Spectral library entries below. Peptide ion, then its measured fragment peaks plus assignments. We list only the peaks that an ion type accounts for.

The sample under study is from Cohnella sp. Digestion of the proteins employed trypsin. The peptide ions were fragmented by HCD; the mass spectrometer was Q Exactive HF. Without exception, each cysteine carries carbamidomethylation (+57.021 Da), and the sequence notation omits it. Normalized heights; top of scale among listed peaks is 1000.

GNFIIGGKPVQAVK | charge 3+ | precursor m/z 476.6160
<pre>
883.537 | 205 <y9>
641.398 | 440 <y6>
628.888 | 142 <y12 2+>
555.356 | 161 <y11 2+>
498.813 | 529 <y10 2+>
442.273 | 304 <y9 2+>
356.230 | 57 <internal IGGK>
319.141 | 205 <b3>
246.182 | 129 <y2>
243.145 | 78 <internal GGK>
172.072 | 354 <b2>
155.045 | 144 <b2-NH3>
147.113 | 342 <y1>
130.087 | 181 <y1-NH3>
129.102 | 708 <y1-H2O>
120.081 | 1000 <imm. F>
</pre>
Match confidence: 98%